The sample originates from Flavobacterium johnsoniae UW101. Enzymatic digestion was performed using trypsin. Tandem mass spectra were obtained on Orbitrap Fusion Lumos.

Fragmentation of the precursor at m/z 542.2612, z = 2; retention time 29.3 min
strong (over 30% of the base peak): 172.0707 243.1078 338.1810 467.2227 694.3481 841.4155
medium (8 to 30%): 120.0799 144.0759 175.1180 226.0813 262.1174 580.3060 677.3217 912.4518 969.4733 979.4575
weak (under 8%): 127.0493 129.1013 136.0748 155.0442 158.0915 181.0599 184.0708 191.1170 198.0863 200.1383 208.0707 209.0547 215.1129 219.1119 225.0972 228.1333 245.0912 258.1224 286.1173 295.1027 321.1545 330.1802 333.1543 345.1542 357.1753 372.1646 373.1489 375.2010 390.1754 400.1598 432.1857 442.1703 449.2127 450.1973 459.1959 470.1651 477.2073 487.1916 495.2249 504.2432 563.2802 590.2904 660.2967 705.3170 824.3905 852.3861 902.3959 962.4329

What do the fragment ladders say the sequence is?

The neutral mass of the precursor (m/z 542.2612, 2+) is 1082.508 Da.

y-ion series, C-terminus onward, starting at 19.018 (water plus a proton):
y1 175.1180: +156.1002 = R
y2 338.1810: +163.0630 = Y
y3 467.2227: +129.0417 = E
y4 580.3060: +113.0833 = L/I
y5 694.3481: +114.0421 = N
y6 841.4155: +147.0674 = F
y7 912.4518: +71.0363 = A
y8 969.4733: +57.0215 = G
From the last y ion to the whole peptide (MH+): 114.04 = N

b ions read from the N-terminal end; the starting point is a proton (1.007):
b2 172.0707: +171.0634 = a gap consistent with G + N
b3 243.1078: +71.0371 = A
b4 390.1754: +147.0676 = F

The peptide NGAFNIEYR is the match, with a theoretical mass of 1082.515 Da. The ladders do not distinguish L from I.

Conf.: 99%
What each peak is: 120.0799 (immonium F); 136.0748 (immonium Y); 144.0759 (a2); 155.0442 (b2-NH3); 158.0915 (y1-NH3); 172.0707 (b2); 175.1180 (y1); 191.1170 (int(AF-CO)); 200.1383 (int(NI-CO)); 215.1129 (a3); 219.1119 (int(AF)); 225.0972 (b3-H2O); 226.0813 (b3-NH3); 228.1333 (int(NI)); 243.1078 (b3); 262.1174 (int(FN)); 321.1545 (y2-NH3); 333.1543 (int(AFN)); 338.1810 (y2); 357.1753 (int(NIE)); 372.1646 (b4-H2O); 373.1489 (b4-NH3); 375.2010 (int(FNI)); 390.1754 (b4); 449.2127 (y3-H2O); 450.1973 (y3-NH3); 467.2227 (y3); 487.1916 (b5-NH3); 504.2432 (int(FNIE)); 563.2802 (y4-NH3); 580.3060 (y4); 677.3217 (y5-NH3); 694.3481 (y5); 824.3905 (y6-NH3); 841.4155 (y6); 912.4518 (y7); 969.4733 (y8)